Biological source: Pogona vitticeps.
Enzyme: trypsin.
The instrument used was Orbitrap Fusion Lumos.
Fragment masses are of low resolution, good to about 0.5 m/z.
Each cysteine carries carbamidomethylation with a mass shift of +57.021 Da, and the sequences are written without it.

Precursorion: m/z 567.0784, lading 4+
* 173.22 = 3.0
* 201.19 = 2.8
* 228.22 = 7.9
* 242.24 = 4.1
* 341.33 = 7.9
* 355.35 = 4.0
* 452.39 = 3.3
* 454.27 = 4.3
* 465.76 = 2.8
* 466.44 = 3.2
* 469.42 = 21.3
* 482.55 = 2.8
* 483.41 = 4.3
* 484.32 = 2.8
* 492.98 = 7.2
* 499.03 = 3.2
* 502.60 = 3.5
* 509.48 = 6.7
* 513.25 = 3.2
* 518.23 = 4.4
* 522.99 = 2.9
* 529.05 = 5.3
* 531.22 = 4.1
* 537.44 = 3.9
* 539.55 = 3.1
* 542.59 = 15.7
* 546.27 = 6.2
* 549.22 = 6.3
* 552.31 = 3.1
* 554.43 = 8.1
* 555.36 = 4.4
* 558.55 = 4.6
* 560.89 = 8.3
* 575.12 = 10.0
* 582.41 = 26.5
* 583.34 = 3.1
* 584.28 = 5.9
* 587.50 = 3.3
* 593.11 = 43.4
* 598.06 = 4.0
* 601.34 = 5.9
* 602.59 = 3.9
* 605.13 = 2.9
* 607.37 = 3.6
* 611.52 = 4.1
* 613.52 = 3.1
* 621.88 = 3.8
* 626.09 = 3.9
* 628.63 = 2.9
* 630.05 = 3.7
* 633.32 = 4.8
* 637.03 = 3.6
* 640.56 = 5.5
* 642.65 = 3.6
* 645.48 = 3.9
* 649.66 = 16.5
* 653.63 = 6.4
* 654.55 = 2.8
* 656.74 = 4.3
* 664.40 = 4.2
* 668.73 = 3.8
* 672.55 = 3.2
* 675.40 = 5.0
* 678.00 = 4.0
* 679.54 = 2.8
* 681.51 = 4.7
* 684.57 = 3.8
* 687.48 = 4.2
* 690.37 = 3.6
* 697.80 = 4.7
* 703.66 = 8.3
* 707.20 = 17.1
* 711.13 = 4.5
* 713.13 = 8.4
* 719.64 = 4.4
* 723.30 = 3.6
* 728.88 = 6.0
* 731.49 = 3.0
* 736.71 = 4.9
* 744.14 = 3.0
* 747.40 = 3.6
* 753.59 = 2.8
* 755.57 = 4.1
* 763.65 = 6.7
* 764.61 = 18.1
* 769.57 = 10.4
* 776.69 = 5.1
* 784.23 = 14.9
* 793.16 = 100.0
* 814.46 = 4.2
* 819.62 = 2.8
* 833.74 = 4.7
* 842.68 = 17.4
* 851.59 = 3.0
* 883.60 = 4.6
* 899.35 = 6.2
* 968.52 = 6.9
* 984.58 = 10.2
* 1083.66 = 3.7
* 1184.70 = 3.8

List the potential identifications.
{"VQIQIVGDDLTVTNPKRIQK": "very strong"}

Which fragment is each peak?
b2 228.22, b3 341.33, b4 469.42, y9^2 542.59, a5 554.43, b5 582.41, b5+i 583.34, y10^2 593.11, y11^2 649.66, y5 672.55, b6 681.51, y12^2 707.20, y13^2 764.61, y6 769.57, y14-H2O^2 784.23, y14^2 793.16, y15^2 842.68, y7 883.60, b9 968.52, y8 984.58, y10 1184.70

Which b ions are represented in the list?
b2, b3, b4, b5, b6 and b9.